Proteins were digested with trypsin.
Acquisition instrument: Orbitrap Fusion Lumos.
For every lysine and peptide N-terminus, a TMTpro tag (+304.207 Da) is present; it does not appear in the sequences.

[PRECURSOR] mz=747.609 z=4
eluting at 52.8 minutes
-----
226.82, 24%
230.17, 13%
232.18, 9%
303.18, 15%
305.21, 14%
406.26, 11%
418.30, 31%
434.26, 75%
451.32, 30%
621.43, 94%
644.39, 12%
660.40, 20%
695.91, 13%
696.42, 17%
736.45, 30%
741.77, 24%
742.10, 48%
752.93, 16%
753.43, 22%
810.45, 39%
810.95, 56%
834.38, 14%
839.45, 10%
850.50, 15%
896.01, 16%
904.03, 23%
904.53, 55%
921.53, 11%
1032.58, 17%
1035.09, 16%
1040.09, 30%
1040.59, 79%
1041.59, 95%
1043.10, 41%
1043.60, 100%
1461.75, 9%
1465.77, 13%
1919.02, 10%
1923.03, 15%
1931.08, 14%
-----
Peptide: LPPASSSTTSGASNTSSTSQGDIMDQR
P(correct): 0.60
Fragment ions: y2 303.18 | y7 834.38 | b1 418.30 | tag ion 305.21